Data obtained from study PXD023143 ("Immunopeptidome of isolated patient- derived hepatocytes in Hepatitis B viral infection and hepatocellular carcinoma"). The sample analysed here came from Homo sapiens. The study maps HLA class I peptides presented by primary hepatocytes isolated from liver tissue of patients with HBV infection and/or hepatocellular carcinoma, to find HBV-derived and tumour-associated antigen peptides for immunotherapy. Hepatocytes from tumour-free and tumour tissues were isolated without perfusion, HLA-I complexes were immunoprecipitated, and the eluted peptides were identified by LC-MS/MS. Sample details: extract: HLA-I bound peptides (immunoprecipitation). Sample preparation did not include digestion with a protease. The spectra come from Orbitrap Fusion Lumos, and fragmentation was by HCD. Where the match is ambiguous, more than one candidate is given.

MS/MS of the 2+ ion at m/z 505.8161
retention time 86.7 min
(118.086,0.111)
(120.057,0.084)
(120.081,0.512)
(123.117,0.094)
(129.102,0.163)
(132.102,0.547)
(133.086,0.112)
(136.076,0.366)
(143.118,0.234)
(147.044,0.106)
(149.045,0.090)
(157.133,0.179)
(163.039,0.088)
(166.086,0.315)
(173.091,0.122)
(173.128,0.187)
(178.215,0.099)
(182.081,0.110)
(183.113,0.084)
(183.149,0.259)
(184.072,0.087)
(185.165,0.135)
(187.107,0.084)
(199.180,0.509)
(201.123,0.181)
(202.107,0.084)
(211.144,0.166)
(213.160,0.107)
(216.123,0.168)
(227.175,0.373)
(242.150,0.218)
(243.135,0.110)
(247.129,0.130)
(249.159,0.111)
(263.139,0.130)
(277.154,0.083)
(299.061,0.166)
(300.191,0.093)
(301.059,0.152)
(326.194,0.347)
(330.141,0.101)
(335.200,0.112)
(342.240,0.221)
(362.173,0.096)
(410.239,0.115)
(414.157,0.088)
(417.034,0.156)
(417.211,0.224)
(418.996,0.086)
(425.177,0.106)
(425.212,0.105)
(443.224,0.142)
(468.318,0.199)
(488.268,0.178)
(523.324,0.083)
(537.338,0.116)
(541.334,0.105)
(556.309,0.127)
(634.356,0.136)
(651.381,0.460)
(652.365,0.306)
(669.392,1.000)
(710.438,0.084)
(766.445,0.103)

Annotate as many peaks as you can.
- 132.10: y1+
- 342.24: y3+
- 227.18: b2+
- 468.32: b4+
- 669.39: b6+
- 766.45: b7+
- 537.34: b5-H2O+
- 651.38: b6-H2O+
- 652.37: b6-NH3+
- 199.18: a2+
- 330.14: internal QSN
- 443.22: internal LQSN

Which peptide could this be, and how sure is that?
IILQSNPLL (prob. 0.98)

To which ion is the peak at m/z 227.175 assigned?
That's b2+ at m/z 227.175, in other words the first 2 residues (II), charge 1+.

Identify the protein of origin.
Unconventional myosin-If (MYO1F, O00160), residues 143 to 151 (not unique: other genes encoding it, 1).

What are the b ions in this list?
b2, b4, b6 and b7.

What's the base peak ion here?
The m/z 669.392 peak is b6+, meaning the first 6 residues (IILQSN), charge 1+.